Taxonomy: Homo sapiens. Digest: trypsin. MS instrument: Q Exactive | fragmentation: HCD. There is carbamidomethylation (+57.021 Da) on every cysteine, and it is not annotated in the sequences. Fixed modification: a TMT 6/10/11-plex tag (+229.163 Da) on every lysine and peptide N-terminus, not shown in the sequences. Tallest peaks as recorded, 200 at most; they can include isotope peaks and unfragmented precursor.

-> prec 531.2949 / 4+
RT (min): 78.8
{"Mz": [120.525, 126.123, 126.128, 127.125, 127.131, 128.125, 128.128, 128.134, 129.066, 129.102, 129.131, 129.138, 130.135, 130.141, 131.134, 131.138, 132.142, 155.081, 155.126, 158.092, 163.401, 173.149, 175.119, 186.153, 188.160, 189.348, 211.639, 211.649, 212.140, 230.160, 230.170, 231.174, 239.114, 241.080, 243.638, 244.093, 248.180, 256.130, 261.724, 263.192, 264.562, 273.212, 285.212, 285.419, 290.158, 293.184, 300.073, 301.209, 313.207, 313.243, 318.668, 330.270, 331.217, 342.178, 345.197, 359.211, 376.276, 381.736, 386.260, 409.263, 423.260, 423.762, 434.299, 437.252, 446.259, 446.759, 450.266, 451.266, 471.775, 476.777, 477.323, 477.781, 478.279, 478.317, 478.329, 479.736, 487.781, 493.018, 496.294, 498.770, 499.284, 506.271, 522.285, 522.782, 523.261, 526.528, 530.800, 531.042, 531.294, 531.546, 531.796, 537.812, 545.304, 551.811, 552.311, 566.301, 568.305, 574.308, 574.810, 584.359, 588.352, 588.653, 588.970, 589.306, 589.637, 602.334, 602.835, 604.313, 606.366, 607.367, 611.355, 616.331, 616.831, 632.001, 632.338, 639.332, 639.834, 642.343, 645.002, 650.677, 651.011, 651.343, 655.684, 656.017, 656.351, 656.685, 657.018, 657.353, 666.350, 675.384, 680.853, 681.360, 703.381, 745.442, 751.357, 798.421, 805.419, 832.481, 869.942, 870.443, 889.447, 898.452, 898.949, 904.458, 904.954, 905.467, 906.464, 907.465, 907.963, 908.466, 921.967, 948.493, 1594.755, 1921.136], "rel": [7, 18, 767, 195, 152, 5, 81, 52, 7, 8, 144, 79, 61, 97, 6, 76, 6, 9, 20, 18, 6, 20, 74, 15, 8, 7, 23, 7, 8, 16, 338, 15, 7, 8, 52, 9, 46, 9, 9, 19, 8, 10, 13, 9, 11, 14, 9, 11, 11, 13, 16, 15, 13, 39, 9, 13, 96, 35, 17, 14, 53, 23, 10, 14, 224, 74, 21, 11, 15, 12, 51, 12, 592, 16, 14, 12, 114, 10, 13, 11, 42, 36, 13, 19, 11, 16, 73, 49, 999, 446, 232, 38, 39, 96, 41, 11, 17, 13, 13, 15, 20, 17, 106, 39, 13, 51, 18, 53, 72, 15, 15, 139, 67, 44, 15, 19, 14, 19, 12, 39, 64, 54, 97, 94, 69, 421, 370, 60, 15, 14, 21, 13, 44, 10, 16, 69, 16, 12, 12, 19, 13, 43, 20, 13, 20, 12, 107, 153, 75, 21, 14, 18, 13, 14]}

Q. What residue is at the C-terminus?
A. K = lysine.

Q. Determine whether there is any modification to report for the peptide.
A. No modifications to list.

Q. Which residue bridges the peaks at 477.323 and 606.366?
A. The gap equals 129.043 and corresponds to glutamate (E), which has a residue mass of 129.043.

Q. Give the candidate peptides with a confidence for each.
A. EKEEQEERETK - 99%

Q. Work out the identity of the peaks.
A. 376.276 y1+ +K, 477.323 y2+ +T, 606.366 y3+ +E, 381.736 y4++ +R, 446.259 y5++ +E, 574.810 y7++ +QE, 639.332 y8++ +E, 588.653 y10+++ +KE, 359.211 b1+ +E, 423.260 b3++ +KE, 487.781 b4++ +E, 551.811 b5++ +Q, 616.331 b6++ +E, 680.853 b7++ +E, 506.271 b8+++ +R, 230.160 y2-H2O++, 588.352 y3-H2O+, 745.442 y4-NH3+, 437.252 y5-H2O++, 566.301 y7-NH3++, 331.217 a1+, 531.294 precursor++++, 230.170 tag ion, 126.123 tag reporter, 126.128 tag reporter, 127.125 tag reporter, 127.131 tag reporter, 128.125 tag reporter, 128.128 tag reporter, 128.134 tag reporter, 129.131 tag reporter, 129.138 tag reporter, 130.135 tag reporter, 130.141 tag reporter, 131.134 tag reporter, 131.138 tag reporter, 132.142 tag reporter isotope, 231.174 tag ion isotope, 423.762 b3++ isotope, 446.759 y5++ isotope, 531.546 precursor++++ isotope, 531.796 precursor++++ 2nd isotope, 552.311 b5++ isotope, 607.367 y3+ isotope, 616.831 b6++ isotope, 639.834 y8++ isotope, 681.360 b7++ isotope

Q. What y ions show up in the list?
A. y1, y2, y3, y4, y5, y7, y8 and y10.